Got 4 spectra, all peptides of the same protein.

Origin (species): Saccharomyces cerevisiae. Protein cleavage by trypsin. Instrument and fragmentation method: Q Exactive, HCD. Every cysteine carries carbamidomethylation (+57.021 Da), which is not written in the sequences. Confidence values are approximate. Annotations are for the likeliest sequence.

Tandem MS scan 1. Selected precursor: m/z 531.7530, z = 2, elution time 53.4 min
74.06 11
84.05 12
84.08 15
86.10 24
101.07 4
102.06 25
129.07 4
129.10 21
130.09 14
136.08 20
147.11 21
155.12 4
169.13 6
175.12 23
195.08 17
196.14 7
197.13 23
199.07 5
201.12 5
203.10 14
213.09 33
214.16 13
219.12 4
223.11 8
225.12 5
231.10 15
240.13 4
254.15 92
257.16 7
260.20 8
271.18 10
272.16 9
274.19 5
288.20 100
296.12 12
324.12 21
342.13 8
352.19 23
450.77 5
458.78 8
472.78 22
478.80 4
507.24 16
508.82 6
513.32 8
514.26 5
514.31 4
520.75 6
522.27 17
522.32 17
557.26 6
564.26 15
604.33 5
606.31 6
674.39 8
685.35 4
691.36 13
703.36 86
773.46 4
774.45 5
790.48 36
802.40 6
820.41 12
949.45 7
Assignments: y1 +K at 147.11; y5 at 507.24; y6 +V at 606.31; y7 +P at 703.36; y7^2+ at 352.19; b2 +(+42.01)-ST at 231.10; y1-H2O at 129.10; y1-NH3 at 130.09; y7-H2O at 685.35; b2-H2O at 213.09; b3-H2O at 342.13; a1 at 102.06; a2 at 203.10; int PVSASD at 557.26; immonium T at 74.06; immonium E-H2O at 84.05; immonium K-NH3 at 84.08
Proposed sequence: (+42.01)-STEPVSASDK, very strong, 99%

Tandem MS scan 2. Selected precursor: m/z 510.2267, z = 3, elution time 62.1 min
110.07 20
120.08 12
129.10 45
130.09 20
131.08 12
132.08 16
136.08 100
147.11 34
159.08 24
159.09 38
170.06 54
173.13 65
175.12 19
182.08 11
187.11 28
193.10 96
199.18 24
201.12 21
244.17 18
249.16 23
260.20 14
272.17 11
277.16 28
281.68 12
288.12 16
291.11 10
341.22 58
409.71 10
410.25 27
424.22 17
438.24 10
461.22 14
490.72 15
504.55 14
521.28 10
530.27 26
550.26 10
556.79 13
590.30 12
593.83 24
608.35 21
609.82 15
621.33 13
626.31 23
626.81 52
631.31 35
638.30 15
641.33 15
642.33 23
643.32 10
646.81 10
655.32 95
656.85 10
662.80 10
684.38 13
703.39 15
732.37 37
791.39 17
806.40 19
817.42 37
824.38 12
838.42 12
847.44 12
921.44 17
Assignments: y1 +K at 147.11; y2 +P at 244.17; y3 +P at 341.22; y5 +CH at 638.30; y7 +SI at 838.42; y9^2+ +NM(+15.99) at 550.26; y1-H2O at 129.10; y1-NH3 at 130.09; y11-H2O^2+ at 662.80; prec-NH3^3+ at 504.55; immonium H at 110.07; immonium W at 159.09
Proposed sequence: WENNM(+15.99)SICHPPK, very strong, 99%

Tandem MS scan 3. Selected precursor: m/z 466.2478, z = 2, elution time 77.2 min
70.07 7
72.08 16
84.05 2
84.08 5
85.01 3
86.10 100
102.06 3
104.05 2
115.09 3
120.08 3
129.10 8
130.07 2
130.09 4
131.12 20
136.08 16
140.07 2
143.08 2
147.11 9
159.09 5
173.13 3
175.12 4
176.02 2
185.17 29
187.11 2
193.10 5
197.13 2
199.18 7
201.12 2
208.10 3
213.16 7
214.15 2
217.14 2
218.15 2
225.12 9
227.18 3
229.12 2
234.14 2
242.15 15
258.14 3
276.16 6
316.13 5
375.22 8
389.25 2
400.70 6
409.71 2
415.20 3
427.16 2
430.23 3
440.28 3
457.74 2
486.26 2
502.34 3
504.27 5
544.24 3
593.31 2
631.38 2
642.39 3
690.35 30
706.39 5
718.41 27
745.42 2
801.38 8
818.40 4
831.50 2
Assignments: y1 +K at 147.11; y2 +E at 276.16; y3 +V at 375.22; y4 +E at 504.27; y5 +W at 690.35; y6 +Q at 818.40; y6^2+ at 409.71; b2 +LQ at 242.15; y1-H2O at 129.10; y1-NH3 at 130.09; y2-H2O at 258.14; y4-H2O at 486.26; y6-NH3 at 801.38; y6-H2O^2+ at 400.70; b2-NH3 at 225.12; a2 at 214.15; prec-NH3^2+ at 457.74; int EV-CO at 201.12; int EV at 229.12; int WE at 316.13; int WEV at 415.20; int WEVE at 544.24; immonium V at 72.08; immonium E-H2O at 84.05; immonium K-NH3 at 84.08; immonium L/I at 86.10; immonium E at 102.06; immonium W at 159.09
Proposed sequence: LQWEVEK, very strong, 99%

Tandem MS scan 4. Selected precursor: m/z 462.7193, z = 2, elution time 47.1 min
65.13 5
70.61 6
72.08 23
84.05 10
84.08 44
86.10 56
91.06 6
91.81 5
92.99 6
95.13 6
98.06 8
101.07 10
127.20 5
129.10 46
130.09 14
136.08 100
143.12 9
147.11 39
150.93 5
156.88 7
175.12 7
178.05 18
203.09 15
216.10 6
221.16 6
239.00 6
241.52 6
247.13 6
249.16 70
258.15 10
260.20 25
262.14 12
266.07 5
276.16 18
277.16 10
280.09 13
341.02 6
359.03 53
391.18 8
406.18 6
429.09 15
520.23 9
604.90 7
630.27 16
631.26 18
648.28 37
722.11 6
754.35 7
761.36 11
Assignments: y1 +K at 147.11; y2 +E at 276.16; y3 +D at 391.18; y4 +E at 520.23; y5 +Q at 648.28; y6 +I at 761.36; b2 +YI at 277.16; y1-H2O at 129.10; y1-NH3 at 130.09; y2-H2O at 258.15; y5-H2O at 630.27; y5-NH3 at 631.26; a2 at 249.16; immonium E-H2O at 84.05; immonium K-NH3 at 84.08; immonium L/I at 86.10; immonium Q at 101.07; immonium Y at 136.08
Proposed sequence: YIQEDEK, very strong, 99%

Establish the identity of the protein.
DNA topoisomerase 2 (TOP2, P06786).

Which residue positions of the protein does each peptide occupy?
STEPVSASDK (2-11), WENNMSICHPPK (173-184), YIQEDEK (805-811), LQWEVEK (1016-1022).

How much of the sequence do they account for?
The sequence coverage is 36 of 1428 residues, equal to 3%.